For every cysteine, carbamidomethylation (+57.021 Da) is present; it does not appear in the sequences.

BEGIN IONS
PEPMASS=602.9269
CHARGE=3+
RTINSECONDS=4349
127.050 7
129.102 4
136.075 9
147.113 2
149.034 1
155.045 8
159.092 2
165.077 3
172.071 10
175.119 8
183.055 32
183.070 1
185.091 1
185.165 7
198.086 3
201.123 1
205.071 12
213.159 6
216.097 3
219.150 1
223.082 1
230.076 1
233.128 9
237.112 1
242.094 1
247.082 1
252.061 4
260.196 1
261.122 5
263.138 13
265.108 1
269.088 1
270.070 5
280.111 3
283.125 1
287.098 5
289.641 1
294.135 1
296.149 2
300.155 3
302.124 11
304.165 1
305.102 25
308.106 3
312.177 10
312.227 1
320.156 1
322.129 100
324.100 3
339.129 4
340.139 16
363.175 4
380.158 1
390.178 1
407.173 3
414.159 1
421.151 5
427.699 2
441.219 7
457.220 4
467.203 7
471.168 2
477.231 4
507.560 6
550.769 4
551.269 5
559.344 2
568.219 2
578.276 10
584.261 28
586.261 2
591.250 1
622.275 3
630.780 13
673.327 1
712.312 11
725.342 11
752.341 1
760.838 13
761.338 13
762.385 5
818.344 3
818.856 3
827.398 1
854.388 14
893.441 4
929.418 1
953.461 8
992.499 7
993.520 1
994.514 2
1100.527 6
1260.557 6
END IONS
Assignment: GNDPYCFVEFHEHR (0.99)
PTMs: only the fixed ones; Chemical formula: C80H107N23O24S; Precursor mass error: +0.5 ppm; Protein: Cytotoxic granule associated RNA binding protein TIA1 (TIA1, P31483)
Ion assignments: 136.08 immonium Y | 155.05 b2-NH3 | 172.07 b2 | 175.12 y1 | 269.09 b3-H2O | 270.07 b3-NH3 | 287.10 b3 | 289.64 y4++ | 312.18 y2 | 363.18 y5++ | 407.17 internal-CFV | 421.15 internal-PYC | 427.70 y6++ | 441.22 y3 | 471.17 internal-YCF | 477.23 y7++ | 507.56 y11+++ | 550.77 y8++ | 568.22 internal-PYCF | 578.28 y4 | 622.28 y9-NH3++ | 630.78 y9++ | 712.31 y10++ | 725.34 y5 | 760.84 y11++ | 761.34 y11++ iso1 | 818.34 y12++ | 854.39 y6 | 953.46 y7 | 1100.53 y8 | 1260.56 y9

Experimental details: The sample originates from Homo sapiens. The experiment used HCD for fragmentation.